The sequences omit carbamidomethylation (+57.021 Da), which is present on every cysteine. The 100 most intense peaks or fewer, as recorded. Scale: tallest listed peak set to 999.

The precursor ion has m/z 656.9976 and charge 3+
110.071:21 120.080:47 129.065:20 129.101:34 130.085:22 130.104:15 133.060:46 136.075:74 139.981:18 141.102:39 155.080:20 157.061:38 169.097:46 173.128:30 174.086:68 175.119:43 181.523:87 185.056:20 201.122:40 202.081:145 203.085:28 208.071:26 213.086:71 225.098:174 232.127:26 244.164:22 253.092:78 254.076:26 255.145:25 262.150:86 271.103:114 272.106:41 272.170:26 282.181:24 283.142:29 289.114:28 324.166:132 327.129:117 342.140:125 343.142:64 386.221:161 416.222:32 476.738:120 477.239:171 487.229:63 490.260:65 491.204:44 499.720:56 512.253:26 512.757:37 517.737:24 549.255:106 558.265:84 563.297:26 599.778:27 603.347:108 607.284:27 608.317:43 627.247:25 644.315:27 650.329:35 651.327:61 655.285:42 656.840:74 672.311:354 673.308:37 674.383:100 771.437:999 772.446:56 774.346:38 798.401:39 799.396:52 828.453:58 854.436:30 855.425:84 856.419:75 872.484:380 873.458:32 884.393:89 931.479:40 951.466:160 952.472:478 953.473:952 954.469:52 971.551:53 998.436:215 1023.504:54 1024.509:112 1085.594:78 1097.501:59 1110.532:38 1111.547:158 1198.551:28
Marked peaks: 110.07: imm. H; 136.08: imm. Y; 141.10: int(PA-CO); 169.10: int(PA); 173.13: int(VT-CO); 175.12: y1+; 201.12: int(VT); 213.09: int(PD); 225.10: b2+; 262.15: y2+; 282.18: int(PAI); 283.14: int(ANP); 324.17: b3+; 327.13: int(NPD); 386.22: y7++; 487.23: b4+; 490.26: y4+; 491.20: b9-NH3++; 499.72: b9++; 549.26: b10++; 558.27: b5+; 599.78: b11++; 603.35: y5+; 644.32: a6+; 651.33: p-NH3+++; 655.29: b6-NH3+; 672.31: b6+; 674.38: y6+; 771.44: y7+; 772.45: y7+ isotope; 872.48: y8+; 884.39: b8+; 971.55: y9+; 998.44: b9+; 1085.59: y10+; 1097.50: b10+; 1198.55: b11+
Putative peptide: SHVYANPDNVTPAIVESR
Confidence in the match: almost certain, 99%
Modified residues: none; Molecular formula: C85H133N25O29; Explained intensity: 49%; Bonds covered: 14 of 17; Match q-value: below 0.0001; Taxon: Pisum sativum; Residues whose order the peaks leave open: S1-H2, P7-D8, V15-E16
Probably co-isolated: NSSAPGFSFGSPR/2 at m/z 655.81, with 202.08: b2+; 272.17: y2+; 289.11: b3+; 416.22: y4+; 563.30: y5+; 650.33: y6+; 951.47: y9+

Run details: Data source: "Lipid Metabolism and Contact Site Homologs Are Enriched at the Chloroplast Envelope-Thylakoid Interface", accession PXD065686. The sample comes from Lathyrus oleraceus. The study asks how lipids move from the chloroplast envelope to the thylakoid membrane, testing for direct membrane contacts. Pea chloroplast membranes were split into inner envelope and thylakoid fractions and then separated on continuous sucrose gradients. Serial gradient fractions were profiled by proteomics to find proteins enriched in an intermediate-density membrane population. The sample: material: chloroplast membrane fraction; extract: sucrose gradient membrane fraction, in-gel tryptic digest. Proteolytic enzyme: trypsin. Instrument: Orbitrap Eclipse.